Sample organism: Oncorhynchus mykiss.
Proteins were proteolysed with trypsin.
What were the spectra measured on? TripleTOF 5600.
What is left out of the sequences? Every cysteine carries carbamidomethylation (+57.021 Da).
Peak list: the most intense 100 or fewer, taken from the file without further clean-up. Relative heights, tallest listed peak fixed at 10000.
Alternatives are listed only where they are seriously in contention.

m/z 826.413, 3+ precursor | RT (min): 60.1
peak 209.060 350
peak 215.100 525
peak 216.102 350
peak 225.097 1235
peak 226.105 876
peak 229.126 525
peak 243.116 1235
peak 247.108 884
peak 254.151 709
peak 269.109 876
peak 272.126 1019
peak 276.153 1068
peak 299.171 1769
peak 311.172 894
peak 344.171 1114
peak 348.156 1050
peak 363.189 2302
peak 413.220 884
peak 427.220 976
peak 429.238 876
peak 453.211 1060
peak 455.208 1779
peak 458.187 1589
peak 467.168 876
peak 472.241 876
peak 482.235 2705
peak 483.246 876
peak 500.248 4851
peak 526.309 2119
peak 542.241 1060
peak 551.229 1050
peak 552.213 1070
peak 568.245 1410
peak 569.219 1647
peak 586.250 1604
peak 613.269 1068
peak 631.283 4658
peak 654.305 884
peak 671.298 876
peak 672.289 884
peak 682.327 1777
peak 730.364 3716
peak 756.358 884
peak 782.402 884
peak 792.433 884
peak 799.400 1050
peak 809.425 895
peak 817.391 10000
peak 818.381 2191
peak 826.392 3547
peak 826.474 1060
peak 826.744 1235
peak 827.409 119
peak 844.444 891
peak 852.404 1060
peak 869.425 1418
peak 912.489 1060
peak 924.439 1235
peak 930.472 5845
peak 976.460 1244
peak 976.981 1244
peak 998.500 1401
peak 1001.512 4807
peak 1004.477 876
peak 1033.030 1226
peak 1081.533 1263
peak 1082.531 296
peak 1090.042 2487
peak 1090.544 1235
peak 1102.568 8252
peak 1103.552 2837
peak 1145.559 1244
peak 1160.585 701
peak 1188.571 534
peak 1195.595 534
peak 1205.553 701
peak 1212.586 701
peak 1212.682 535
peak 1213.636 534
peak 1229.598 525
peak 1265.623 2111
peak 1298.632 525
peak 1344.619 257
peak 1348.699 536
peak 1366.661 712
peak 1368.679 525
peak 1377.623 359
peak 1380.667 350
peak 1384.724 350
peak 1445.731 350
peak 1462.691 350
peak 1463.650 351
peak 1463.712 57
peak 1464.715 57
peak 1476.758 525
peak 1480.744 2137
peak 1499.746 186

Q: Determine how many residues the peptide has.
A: The peptide has 22 residues.

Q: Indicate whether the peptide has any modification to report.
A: None.

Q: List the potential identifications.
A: AVQNLDDIKNTYTALSVMHSEK
Confidence: near certain, 99%

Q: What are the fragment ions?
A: 225.097 (internal HS); 269.109 (internal MH); 276.153 (y2); 299.171 (b3); 363.189 (y3); 413.220 (b4); 455.208 (internal SVMH); 458.187 (internal NLDD); 472.241 (internal DDIK); 482.235 (y4-H2O); 500.248 (y4); 526.309 (b5); 613.269 (y5-H2O); 631.283 (y5); 730.364 (y6); 756.358 (b7); 817.391 (y7); 852.404 (b8-NH3); 869.425 (b8); 930.472 (y8); 976.460 (y17++); 1001.512 (y9); 1033.030 (y18++); 1081.533 (y19-NH3++); 1090.042 (y19++); 1090.544 (y19++ M+1); 1102.568 (y10); 1145.559 (y20-NH3++); 1195.595 (b11-NH3); 1265.623 (y11); 1366.661 (y12); 1462.691 (y13-H2O); 1463.712 (y13-NH3); 1464.715 (y13-NH3 M+1); 1476.758 (b13); 1480.744 (y13)

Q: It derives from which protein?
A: Hemoglobin subunit beta-4 (hbb4, P02141), residues 75 to 96; the same sequence is also encoded elsewhere (other genes: 3).

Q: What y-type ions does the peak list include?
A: y2, y3, y4, y5, y6, y7, y8, y9, y10, y11, y12, y13, y17, y18 and y19.

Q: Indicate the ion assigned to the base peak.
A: For m/z 817.391, the assignment is y7: the last 7 residues (SVMHSEK), charge 1+.